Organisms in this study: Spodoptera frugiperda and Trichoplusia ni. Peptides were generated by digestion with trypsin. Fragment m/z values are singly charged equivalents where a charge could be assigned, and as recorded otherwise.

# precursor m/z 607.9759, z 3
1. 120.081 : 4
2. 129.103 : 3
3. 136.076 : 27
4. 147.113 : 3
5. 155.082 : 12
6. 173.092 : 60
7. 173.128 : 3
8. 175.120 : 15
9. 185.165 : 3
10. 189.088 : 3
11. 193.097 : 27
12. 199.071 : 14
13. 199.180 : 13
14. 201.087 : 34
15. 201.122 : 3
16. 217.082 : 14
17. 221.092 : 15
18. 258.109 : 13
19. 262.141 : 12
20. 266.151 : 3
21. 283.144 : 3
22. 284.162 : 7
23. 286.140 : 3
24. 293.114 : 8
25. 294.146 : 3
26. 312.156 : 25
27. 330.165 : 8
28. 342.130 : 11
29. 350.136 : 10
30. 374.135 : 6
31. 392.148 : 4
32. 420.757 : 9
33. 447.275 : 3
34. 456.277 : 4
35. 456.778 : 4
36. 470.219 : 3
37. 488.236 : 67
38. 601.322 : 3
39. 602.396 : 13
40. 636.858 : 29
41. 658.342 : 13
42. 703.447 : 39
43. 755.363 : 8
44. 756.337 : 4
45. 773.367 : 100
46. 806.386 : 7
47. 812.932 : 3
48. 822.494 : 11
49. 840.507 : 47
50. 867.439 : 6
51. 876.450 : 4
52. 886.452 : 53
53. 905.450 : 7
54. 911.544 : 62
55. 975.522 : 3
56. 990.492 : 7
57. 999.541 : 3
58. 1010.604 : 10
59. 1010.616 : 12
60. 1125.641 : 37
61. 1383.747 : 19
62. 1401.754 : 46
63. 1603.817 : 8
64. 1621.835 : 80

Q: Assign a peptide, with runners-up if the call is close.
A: AEGYEFDVAHTSVLKR
Estimated probability: 99%

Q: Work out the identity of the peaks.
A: 120.081 [F immonium]; 136.076 [Y immonium]; 173.092 [a2]; 175.120 [y1]; 189.088 [TS internal]; 193.097 [GY-CO internal]; 201.087 [b2]; 221.092 [GY internal]; 258.109 [b3]; 286.140 [DVA internal]; 293.114 [YE internal]; 350.136 [EGY internal]; 374.135 [EFD-H2O internal]; 392.148 [EFD internal]; 420.757 [y7++]; 447.275 [y8-H2O++]; 456.277 [y8++]; 456.778 [y8++ isotope]; 602.396 [y5]; 636.858 [y11++]; 703.447 [y6]; 822.494 [y7-H2O]; 840.507 [y7]; 911.544 [y8]; 1010.616 [y9]; 1125.641 [y10]; 1383.747 [y12-H2O]; 1401.754 [y12]; 1603.817 [y14-H2O]; 1621.835 [y14]

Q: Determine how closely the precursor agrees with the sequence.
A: Theoretical m/z 607.9758; mass error +0.1 ppm.